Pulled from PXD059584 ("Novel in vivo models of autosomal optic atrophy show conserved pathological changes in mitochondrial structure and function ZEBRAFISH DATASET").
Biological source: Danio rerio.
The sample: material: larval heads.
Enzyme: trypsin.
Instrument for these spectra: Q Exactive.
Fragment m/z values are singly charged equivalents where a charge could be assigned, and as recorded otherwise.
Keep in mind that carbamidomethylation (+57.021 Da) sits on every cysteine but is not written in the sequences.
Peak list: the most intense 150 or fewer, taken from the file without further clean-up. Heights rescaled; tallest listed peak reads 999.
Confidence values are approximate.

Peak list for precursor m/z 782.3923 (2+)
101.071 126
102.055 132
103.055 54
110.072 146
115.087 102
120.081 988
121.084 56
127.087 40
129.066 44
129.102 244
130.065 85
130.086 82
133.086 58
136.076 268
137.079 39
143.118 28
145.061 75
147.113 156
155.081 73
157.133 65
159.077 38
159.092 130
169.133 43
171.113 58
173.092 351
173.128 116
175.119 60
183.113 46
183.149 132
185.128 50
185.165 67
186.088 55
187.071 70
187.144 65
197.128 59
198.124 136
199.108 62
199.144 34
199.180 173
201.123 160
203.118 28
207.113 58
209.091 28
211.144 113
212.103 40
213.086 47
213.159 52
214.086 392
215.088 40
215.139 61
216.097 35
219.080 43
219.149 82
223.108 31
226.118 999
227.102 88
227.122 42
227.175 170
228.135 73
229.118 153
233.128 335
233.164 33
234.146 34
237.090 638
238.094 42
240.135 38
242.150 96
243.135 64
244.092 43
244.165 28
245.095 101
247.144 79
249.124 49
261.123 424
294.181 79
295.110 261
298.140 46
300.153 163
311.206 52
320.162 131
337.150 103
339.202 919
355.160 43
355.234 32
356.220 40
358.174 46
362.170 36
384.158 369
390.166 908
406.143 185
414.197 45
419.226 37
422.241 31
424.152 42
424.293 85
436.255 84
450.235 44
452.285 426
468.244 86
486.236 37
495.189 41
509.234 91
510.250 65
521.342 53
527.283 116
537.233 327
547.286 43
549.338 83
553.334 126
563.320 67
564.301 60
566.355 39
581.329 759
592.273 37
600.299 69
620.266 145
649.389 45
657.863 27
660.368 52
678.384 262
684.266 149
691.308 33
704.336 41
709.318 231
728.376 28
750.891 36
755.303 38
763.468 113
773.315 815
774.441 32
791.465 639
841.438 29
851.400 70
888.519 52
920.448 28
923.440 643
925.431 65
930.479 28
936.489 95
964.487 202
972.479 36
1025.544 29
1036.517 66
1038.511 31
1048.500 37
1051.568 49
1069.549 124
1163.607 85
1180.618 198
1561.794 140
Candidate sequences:
- PQLLEPIPYEFM(ox)A: 0.99
Modified residues: oxidation on M12
Precursor mass error: +0.6 ppm
Matched intensity: 65%
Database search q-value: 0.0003
Protein: Large ribosomal subunit protein eL21 (rpl21, Q6IQQ0)
Protein positions: 148-160
Measured neutral mass: 1562.770 Da
Order not shown by the fragments: P1-Q2, Y9-E10, M12-A13
Peak labels:
mz,ion
101.071,immonium Q
102.055,immonium E
120.081,immonium F
121.084,immonium F iso1
136.076,immonium Y
137.079,immonium Y iso1
173.092,y2-CH4SO
183.149,internal-PI-CO
198.124,a2
199.108,internal-EP-CO
199.180,internal-LL-CO
209.091,b2-NH3
211.144,internal-PI
215.139,internal-LE-CO
219.080,y2-H2O
226.118,b2
227.102,internal-EP
227.122,b2 iso1
227.175,internal-LL
233.128,internal-PY-CO
237.090,y2
238.094,y2 iso1
242.150,internal-QL
243.135,internal-LE
261.123,internal-PY
295.110,internal-FM(ox)
311.206,a3
320.162,y3-CH4SO
339.202,b3
355.234,internal-QLL
356.220,internal-LLE
384.158,y3
390.166,internal-PYE
406.143,internal-EFM(ox)-H2O
424.152,internal-EFM(ox)
424.293,a4
452.285,b4
495.189,y4-H2O
537.233,internal-PYEF
553.334,a5
563.320,b5-H2O
564.301,b5-NH3
581.329,b5
600.299,internal-PIPYE
660.368,b6-H2O
678.384,b6
684.266,internal-PYEFM(ox)
709.318,y6-CH4SO
755.303,y6-H2O
763.468,a7
773.315,y6
774.441,b7-NH3
791.465,b7
888.519,b8
1048.500,y9-CH4SO
1163.607,b10-NH3
1180.618,b10